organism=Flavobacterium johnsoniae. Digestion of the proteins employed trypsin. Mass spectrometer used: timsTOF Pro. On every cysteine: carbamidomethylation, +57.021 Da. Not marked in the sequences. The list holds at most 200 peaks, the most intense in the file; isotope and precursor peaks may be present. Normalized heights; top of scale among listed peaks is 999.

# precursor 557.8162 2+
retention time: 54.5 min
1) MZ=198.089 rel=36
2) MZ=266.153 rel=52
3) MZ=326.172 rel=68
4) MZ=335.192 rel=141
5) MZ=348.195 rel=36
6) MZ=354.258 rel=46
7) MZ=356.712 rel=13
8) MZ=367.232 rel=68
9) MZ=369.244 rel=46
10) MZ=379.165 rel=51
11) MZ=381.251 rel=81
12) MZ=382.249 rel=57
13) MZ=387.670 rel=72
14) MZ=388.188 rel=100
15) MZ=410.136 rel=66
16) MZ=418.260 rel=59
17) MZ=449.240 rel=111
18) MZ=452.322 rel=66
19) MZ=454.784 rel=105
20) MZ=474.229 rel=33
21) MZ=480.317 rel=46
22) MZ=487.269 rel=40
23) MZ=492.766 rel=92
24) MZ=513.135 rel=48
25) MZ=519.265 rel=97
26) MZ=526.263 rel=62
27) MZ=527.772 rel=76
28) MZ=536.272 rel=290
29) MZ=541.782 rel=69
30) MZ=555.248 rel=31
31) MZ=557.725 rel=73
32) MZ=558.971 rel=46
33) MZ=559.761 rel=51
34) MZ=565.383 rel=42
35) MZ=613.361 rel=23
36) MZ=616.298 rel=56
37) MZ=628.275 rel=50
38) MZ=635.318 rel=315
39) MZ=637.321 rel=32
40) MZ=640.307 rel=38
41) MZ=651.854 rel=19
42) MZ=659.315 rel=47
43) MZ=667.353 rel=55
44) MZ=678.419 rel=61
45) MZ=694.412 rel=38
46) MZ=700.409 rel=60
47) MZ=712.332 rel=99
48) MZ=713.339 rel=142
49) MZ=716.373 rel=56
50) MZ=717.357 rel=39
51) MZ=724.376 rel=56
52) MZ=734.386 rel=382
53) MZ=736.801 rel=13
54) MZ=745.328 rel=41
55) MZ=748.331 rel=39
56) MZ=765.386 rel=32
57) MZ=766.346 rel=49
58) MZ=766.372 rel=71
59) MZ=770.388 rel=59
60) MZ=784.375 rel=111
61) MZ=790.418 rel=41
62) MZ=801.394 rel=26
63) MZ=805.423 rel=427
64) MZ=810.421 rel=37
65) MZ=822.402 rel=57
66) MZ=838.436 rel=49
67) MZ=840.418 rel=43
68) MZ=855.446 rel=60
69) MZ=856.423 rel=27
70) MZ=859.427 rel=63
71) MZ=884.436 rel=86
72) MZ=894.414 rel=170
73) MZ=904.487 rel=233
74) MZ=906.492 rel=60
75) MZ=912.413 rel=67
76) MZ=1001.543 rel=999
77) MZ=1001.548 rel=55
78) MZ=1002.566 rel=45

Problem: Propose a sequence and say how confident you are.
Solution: LPVAVWNTSK [0.99]

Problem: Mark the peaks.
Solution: 335.192 (y3); 367.232 (PVAV internal); 381.251 (b4); 449.240 (y4); 452.322 (a5); 480.317 (b5); 492.766 (y9-NH3++); 635.318 (y5); 716.373 (y6-H2O); 717.357 (y6-NH3); 734.386 (y6); 805.423 (y7); 904.487 (y8); 1001.543 (y9)

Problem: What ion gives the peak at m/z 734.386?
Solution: The m/z 734.386 peak is y6, meaning the last 6 residues (VWNTSK), charge 1+.

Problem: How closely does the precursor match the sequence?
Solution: A theoretical m/z of 557.8164 puts the error at -0.4 ppm.

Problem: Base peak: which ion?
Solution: Ion y9 is the peak at m/z 1001.543: the last 9 residues (PVAVWNTSK), charge 1+.